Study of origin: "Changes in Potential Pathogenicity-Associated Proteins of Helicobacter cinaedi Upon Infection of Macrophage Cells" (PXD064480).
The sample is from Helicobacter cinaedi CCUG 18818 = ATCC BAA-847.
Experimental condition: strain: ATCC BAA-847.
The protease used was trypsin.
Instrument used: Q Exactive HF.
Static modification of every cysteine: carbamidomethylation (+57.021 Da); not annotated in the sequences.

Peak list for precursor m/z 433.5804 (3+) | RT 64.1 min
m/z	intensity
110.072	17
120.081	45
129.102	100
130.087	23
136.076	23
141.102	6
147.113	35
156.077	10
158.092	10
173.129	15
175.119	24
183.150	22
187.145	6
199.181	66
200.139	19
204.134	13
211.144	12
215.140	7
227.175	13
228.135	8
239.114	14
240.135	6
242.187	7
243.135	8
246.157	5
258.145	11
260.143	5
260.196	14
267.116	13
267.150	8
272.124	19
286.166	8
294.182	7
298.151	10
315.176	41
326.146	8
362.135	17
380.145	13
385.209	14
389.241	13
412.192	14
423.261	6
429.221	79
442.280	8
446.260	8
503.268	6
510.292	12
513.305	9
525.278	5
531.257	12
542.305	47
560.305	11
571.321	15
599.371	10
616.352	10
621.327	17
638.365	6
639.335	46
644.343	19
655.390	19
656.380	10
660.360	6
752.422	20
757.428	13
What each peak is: [(147.113, "y1"), (260.196, "y2"), (389.241, "y3"), (446.260, "y4"), (560.305, "y5"), (129.102, "y1-H2O"), (130.087, "y1-NH3"), (242.187, "y2-H2O"), (639.335, "y6-H2O")]
Sequences that fit:
#1 VSLGVVSPNGEIK - 0.90
Mods: none
Theoretical neutral mass: 1297.7242 Da
Precursor mass error: -3.7 ppm
Intensity explained: 23%
Cleavages seen: 5 of 12
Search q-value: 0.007
Order taken from the database: V1-P8